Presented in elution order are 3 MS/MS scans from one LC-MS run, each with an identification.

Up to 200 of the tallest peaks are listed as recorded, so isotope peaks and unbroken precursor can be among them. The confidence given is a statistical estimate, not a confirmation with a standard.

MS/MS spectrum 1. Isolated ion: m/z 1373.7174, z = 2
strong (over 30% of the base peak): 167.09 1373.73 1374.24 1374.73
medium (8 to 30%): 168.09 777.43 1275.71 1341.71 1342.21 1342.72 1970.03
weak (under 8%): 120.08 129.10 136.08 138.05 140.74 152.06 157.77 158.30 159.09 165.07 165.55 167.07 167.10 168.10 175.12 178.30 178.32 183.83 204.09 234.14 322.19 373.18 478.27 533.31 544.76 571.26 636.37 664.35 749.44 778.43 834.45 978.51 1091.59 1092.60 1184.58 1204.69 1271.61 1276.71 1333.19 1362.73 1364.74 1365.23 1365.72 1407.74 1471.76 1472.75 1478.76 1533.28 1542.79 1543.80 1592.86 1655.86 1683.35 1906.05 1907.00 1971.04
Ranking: {"KYSVWIGGSILASLSTFQQM[+15.9949]WISK": "99%"}
Modifications: oxidation on M20; Calculated monoisotopic mass: 2745.4200 Da; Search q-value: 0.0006
Peak identities: b6 777.43, b12 1275.71, y18 1970.03, y18 M+1 1971.04, y13 1542.79, prec-H2O(2+) M+2 1365.72, prec-H2O(2+) M+1 1365.23, y12-CH4SO 1407.74, b5 664.35, y13 M+1 1543.80, imm. F 120.08, b11 1204.69, y14 1655.86, y10 1271.61, y9 1184.58, b12 M+1 1276.71, prec-H2O(2+) 1364.74, b10 1091.59, b6 M+1 778.43, y1-H2O 129.10, y4 533.31, y13-CH4SO 1478.76, b13 1362.73, b9 978.51, b10 M+1 1092.60, imm. W 159.09, b4 478.27, y2 234.14, b7 834.45, imm. Y 136.08

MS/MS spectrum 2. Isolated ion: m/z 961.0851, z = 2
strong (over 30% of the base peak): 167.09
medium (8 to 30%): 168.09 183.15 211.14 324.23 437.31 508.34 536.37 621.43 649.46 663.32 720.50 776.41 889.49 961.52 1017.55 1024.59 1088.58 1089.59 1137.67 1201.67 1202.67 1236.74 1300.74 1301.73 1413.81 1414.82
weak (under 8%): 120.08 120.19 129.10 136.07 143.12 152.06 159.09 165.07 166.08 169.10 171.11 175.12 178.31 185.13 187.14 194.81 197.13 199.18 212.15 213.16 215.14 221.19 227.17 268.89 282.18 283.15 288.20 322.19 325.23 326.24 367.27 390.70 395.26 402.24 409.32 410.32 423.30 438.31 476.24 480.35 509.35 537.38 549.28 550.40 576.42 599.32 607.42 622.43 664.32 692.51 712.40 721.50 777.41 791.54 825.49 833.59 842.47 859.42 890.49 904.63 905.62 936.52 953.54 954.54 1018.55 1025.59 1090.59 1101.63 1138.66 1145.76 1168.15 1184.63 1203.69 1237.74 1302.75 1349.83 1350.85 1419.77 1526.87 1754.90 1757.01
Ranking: {"LAPLLLVLAQLINM[+15.9949]NLR": "99%"}
Modifications: oxidation on M14; Calculated monoisotopic mass: 1920.1594 Da; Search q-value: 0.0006; Protein's organism: Homo sapiens
Peak identities: y10 1201.67, y9 1088.58, y11 1300.74, y8 1017.55, internal PLL 324.23, y10 M+1 1202.67, y9-CH4SO 1024.59, internal PLLL 437.31, y10-CH4SO 1137.67, y9 M+1 1089.59, b7 720.50, internal PLLLV 536.37, y5 663.32, y11-CH4SO 1236.74, y6 776.41, b5 508.34, b6 621.43, internal PLLLVL 649.46, y7 889.49, y8-CH4SO 953.54, y8 M+1 1018.55, y11-CH4SO M+1 1237.74, b4 395.26, y1 175.12, y9-CH4SO M+1 1025.59, y7-CH4SO 825.49, b7 M+1 721.50, b3 282.18, y5-CH4SO 599.32, a5 480.35, y8-CH4SO M+1 954.54, y7 M+1 890.49, y9 M+2 1090.59, y6 M+1 777.41, b9 904.63, y5 M+1 664.32, internal PLLL M+1 438.31, a4 367.27, y4 549.28, a7 692.51, y10 M+2 1203.69, b6 M+1 622.43, b11 1145.76, internal PLLLV M+1 537.38, internal PLL M+1 325.23, y3 402.24, y2 288.20, internal LLV 326.24, b2 185.13

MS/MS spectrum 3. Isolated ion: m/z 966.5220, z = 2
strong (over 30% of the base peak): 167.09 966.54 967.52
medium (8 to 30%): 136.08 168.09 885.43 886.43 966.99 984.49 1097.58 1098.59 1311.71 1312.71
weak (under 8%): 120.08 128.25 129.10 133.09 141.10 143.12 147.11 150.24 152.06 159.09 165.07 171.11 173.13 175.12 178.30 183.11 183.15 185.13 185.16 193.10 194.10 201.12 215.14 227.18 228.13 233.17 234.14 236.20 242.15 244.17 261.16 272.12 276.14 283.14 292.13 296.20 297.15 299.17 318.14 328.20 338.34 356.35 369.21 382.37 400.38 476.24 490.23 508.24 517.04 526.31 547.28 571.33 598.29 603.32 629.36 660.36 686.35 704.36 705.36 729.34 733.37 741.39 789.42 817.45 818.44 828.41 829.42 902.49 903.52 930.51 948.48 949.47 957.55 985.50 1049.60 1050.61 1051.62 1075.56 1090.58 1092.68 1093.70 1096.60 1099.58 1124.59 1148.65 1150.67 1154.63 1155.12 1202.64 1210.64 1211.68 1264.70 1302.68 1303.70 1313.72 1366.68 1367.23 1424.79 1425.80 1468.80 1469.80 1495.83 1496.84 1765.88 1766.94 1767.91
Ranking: {"TSTFALTIIVGVMFFER": "99%"}
Modifications: none; Calculated monoisotopic mass: 1931.0227 Da; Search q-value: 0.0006; Protein's organism: Homo sapiens
Peak identities: y9 1097.58, y7 885.43, y11 1311.71, y9 M+1 1098.59, y8 984.49, y11 M+1 1312.71, y7 M+1 886.43, y10 1210.64, y12 1424.79, imm. F 120.08, y1 175.12, y12 M+1 1425.80, y8 M+1 985.50, b7-H2O 704.36, y13 1495.83, b8-H2O 817.45, y11 M+2 1313.72, y6 828.41, y13 M+1 1496.84, b6-H2O 603.32, y4 598.29, b5-H2O 490.23, y5 729.34, b9-H2O 930.51, y6 M+1 829.42, b3-H2O 272.12, b5 508.24

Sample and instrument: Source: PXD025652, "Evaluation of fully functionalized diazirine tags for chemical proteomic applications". The sample was obtained from Homo sapiens. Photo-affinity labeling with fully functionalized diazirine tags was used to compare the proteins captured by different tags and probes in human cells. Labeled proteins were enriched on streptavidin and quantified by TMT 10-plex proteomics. Proteins were cut into peptides with trypsin. Setup: Orbitrap Fusion Lumos, HCD.